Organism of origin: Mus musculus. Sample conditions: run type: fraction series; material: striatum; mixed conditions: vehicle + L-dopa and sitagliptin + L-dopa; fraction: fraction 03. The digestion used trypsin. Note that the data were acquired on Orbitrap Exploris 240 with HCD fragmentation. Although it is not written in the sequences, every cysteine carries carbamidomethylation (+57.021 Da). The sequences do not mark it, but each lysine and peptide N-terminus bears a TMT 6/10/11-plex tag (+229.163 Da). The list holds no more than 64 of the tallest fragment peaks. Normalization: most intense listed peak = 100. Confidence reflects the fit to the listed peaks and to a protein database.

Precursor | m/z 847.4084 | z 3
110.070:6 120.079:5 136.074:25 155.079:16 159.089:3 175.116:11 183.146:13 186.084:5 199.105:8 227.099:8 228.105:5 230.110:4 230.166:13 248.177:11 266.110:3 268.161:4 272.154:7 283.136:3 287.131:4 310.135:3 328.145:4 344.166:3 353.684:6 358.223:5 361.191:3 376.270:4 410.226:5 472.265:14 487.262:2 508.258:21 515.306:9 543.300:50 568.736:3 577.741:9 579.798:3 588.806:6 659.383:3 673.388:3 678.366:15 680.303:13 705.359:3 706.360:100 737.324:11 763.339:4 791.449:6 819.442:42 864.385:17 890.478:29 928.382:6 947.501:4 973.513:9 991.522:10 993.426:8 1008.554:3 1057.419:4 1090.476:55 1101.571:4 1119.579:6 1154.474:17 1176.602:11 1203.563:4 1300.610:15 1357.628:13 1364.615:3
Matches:
1. QNAYIATQGPLPETM(ox)GDFWR, probability 99%
Mods: oxidation on M15
Molecular formula: C111[13C]4H171N28[15N]O34S
Monoisotopic mass: 2539.2368 Da
Cleavages seen: 16 of 19
Protein's organism: Mus musculus
Stretches of unproven order: P10-L11, T14-M15, G16-D17
Explained peaks: imm. F at 120.079 | imm. Y at 136.074 | int(GP) at 155.079 | imm. W at 159.089 | y1 at 175.116 | int(NA) at 186.084 | int(PE-CO) at 199.105 | int(PE) at 227.099 | int(TQ) at 230.110 | intact tag at 230.166 | int(GPL) at 268.161 | int(QGP) at 283.136 | int(TQG) at 287.131 | int(PET-H2O) at 310.135 | int(PET) at 328.145 | y2-NH3 at 344.166 | b1 at 358.223 | y2 at 361.191 | b2 at 472.265 | y3 at 508.258 | a3 at 515.306 | b3 at 543.300 | y9-H2O^2 at 568.736 | y9^2 at 577.741 | a4 at 678.366 | y5 at 680.303 | b4 at 706.360 | y6-CH4SO at 763.339 | a5 at 791.449 | b5 at 819.442 | y7-CH4SO at 864.385 | b6 at 890.478 | y7 at 928.382 | b7-H2O at 973.513 | b7 at 991.522 | y8-CH4SO at 993.426 | y8 at 1057.419 | y9-CH4SO at 1090.476 | b8-H2O at 1101.571 | b8 at 1119.579 | y9 at 1154.474 | b9 at 1176.602 | y10-CH4SO at 1203.563 | y11-CH4SO at 1300.610 | y12-CH4SO at 1357.628 | y11 at 1364.615